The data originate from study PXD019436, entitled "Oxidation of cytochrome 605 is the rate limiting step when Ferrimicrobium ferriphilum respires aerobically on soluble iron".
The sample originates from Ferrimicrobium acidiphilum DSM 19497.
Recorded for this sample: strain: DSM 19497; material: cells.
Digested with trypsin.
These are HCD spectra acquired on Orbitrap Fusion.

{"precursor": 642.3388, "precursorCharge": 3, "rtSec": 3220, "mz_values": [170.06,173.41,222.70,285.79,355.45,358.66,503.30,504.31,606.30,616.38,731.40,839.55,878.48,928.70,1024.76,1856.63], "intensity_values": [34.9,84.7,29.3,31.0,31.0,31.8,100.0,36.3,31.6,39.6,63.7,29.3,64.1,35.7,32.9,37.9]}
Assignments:
- 503.30: y_5
- 616.38: y_6 +L
- 731.40: y_7 +D
- 878.48: y_8 +F
Plausible peptides:
  EIATYVAEGLFDLGITGR: 0.60
  none of these: 0.40